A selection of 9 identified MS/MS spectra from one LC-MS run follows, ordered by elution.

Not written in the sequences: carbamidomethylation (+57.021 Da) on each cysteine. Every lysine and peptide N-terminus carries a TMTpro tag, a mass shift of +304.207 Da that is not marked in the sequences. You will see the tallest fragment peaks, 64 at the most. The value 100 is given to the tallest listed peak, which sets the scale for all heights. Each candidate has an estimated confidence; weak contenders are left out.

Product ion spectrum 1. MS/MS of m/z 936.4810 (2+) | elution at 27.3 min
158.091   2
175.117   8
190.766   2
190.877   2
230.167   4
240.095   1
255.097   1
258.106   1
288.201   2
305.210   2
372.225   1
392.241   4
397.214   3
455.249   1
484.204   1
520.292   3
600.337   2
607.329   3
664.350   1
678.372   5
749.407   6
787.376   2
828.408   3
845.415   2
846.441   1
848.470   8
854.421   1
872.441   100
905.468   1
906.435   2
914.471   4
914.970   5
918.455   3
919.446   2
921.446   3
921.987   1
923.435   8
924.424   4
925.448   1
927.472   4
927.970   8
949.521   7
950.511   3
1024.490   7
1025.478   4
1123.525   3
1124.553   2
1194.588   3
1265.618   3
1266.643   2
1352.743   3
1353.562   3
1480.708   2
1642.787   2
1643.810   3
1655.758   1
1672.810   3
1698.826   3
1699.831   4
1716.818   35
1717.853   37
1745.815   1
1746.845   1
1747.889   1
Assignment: SQSAAVTPSSTTSSTR [good]
Interpreted peaks: 158.091 [y1-NH3]; 175.117 [y1]; 305.210 [whole tag]; 392.241 [b1]; 520.292 [b2]; 607.329 [b3]; 678.372 [b4]; 749.407 [b5]; 848.470 [b6]; 923.435 [y9]; 927.472 [prec-H2O²⁺]; 927.970 [prec-NH3²⁺]; 949.521 [b7]; 1024.490 [y10]; 1194.588 [y12]; 1265.618 [y13]; 1480.708 [y15]

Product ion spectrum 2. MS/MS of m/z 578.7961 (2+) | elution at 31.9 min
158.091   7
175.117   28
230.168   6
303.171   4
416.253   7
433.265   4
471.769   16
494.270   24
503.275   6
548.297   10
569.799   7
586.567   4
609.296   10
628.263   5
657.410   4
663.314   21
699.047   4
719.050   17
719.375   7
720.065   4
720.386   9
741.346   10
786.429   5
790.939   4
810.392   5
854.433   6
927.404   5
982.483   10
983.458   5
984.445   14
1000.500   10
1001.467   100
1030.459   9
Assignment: QDDFTAR [good]
Interpreted peaks: 158.091 [y1-NH3]; 175.117 [y1]; 433.265 [b1]; 494.270 [y4]; 548.297 [b2]; 569.799 [prec-H2O²⁺]; 609.296 [y5]; 663.314 [b3]; 810.392 [b4]; 982.483 [b6]

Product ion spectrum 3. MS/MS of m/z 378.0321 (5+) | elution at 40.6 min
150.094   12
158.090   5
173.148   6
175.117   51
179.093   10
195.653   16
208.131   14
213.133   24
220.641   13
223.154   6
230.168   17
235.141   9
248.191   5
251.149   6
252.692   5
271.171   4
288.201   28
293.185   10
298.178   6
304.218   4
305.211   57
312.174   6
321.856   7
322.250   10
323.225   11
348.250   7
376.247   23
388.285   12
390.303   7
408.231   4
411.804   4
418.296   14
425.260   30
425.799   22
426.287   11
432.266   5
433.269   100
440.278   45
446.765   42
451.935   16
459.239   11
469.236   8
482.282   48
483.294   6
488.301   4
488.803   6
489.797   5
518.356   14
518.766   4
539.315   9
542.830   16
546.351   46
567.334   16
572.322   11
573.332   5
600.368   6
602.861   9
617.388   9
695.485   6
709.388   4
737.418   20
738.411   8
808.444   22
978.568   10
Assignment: IKVNNHLFHR [good]
Interpreted peaks: 158.090 [y1-NH3]; 175.117 [y1]; 305.211 [whole tag]; 312.174 [y2]; 390.303 [a1]; 418.296 [b1]; 425.799 [b2²⁺]; 459.239 [y3]; 469.236 [y7²⁺]; 518.766 [y8²⁺]; 572.322 [y4]; 709.388 [y5]

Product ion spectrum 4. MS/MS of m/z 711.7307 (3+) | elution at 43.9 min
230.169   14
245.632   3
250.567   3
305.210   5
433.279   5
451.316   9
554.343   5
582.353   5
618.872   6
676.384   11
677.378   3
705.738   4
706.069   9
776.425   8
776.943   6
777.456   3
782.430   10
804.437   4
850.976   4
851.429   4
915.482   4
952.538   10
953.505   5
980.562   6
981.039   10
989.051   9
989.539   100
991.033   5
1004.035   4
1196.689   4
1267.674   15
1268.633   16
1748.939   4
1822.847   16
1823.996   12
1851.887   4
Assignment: QKLEEDAEMK [firm]
Interpreted peaks: 433.279 [b1]; 451.316 [y1]; 554.343 [b4²⁺]; 582.353 [y2]; 618.872 [b5²⁺]; 676.384 [b6²⁺]; 705.738 [prec-H2O³⁺]; 706.069 [prec-NH3³⁺]; 776.425 [b8²⁺]; 782.430 [y4]; 850.976 [y9²⁺]; 1268.633 [y8]

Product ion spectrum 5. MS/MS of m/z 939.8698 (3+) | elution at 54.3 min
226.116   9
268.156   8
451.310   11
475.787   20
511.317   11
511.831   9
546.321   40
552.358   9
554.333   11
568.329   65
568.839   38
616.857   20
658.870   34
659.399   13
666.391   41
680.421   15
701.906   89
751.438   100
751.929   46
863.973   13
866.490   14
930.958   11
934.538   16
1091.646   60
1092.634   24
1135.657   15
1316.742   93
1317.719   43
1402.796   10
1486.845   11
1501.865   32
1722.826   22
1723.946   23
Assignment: ILQGPHANPVAVPQPGASVQTK [good]
Interpreted peaks: 226.116 [internal-PQ]; 451.310 [y1]; 475.787 [b6²⁺]; 511.317 [b7²⁺]; 546.321 [y8²⁺]; 552.358 [y2]; 568.329 [b8²⁺]; 616.857 [b9²⁺]; 658.870 [y10²⁺]; 666.391 [b10²⁺]; 680.421 [y3]; 701.906 [b11²⁺]; 751.438 [b12²⁺]; 934.538 [y16²⁺]; 1091.646 [y8]; 1135.657 [b8]; 1316.742 [y10]; 1402.796 [b11]; 1486.845 [y12]; 1501.865 [b12]

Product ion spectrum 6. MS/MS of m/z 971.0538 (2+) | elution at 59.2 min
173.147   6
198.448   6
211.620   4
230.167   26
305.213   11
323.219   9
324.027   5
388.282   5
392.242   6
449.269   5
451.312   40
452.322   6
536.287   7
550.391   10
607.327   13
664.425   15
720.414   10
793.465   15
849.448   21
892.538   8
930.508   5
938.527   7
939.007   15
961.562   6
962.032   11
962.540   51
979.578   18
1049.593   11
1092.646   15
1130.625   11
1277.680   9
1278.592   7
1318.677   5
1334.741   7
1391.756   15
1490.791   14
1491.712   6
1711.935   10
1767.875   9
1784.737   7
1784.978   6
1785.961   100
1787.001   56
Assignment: SGSALELSVENVK [firm]
Interpreted peaks: 305.213 [whole tag]; 392.242 [b1]; 449.269 [b2]; 451.312 [y1]; 536.287 [b3]; 550.391 [y2]; 607.327 [b4]; 664.425 [y3]; 720.414 [b5]; 793.465 [y4]; 849.448 [b6]; 892.538 [y5]; 961.562 [y6-H2O]; 962.032 [prec-H2O²⁺]; 962.540 [b7]; 979.578 [y6]; 1049.593 [b8]; 1092.646 [y7]; 1130.625 [b9-H2O]; 1277.680 [b10]; 1490.791 [b12]

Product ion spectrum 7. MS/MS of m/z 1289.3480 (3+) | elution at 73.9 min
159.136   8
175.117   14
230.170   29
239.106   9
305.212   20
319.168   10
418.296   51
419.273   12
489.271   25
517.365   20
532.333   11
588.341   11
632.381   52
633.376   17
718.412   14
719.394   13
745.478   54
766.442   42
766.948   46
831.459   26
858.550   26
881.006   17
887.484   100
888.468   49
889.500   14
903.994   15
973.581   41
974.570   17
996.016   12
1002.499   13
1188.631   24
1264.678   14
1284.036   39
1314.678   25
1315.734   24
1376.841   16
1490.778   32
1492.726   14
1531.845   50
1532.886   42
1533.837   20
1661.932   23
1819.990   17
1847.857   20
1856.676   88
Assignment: IVDIIDTTGSGDVNTATEVEPKDGEIVGLSGR [good]
Interpreted peaks: 175.117 [y1]; 305.212 [whole tag]; 319.168 [y3]; 418.296 [b1]; 489.271 [y5]; 517.365 [b2]; 588.341 [y6]; 632.381 [b3]; 745.478 [b4]; 766.442 [y12²⁺]; 766.948 [y12²⁺ 13C]; 858.550 [b5]; 887.484 [y9]; 973.581 [b6]; 1002.499 [y10]; 1531.845 [y12]

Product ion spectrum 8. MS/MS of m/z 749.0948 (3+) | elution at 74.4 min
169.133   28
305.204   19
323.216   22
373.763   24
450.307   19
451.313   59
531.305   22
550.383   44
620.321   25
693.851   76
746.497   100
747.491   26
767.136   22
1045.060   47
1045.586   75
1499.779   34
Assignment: RGLFMNSEFLPVVK [good]
Interpreted peaks: 451.313 [y1]; 550.383 [y2]; 620.321 [b8²⁺]; 693.851 [b9²⁺]; 746.497 [y4]; 1499.779 [b10]

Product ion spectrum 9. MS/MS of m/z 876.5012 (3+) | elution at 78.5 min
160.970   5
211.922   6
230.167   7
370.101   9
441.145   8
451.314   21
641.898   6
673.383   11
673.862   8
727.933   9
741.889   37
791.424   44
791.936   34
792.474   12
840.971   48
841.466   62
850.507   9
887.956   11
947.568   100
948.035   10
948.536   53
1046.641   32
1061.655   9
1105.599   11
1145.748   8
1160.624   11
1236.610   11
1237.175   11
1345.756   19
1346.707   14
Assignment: IASWADLVNAHVVPGSGVVK [good]
Interpreted peaks: 451.314 [y1]; 641.898 [y10²⁺]; 741.889 [b11²⁺]; 791.424 [b12²⁺]; 840.971 [b13²⁺]; 841.466 [b13²⁺ 13C]; 850.507 [y6]; 947.568 [y7]; 1046.641 [y8]; 1105.599 [y19²⁺]; 1345.756 [b10]

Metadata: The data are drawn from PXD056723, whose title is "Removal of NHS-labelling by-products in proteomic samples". Species listed for the study: Homo sapiens and Bos taurus. The study develops a post-labelling treatment to reverse over-labelling of serine, threonine and tyrosine residues by NHS-ester isobaric (TMT) reagents, aiming to improve identification and quantitation. A BSA/casein digest was treated with methanol, ammonium hydroxide, hydroxylamine or methylamine, and TMTpro-labelled Expi293 human cell peptides were quenched with Tris, hydroxylamine or methylamine, then pooled and phospho-enriched to test compatibility with phosphopeptides. Tryptic digests labelled with TMTpro, quenched/treated with Tris, hydroxylamine or methylamine (or methanol, ammonium hydroxide for protein mix, 3 h); channels pooled and phosphopeptides enriched with magnetic Zr IMAC beads; LC-MS/MS on Orbitrap Ascend. Experimental condition: strain: Expi293; material: cell line tryptic peptides; treatment: Tris quench. The proteins were cleaved with trypsin. Instrument: Orbitrap Ascend (fragmentation by HCD).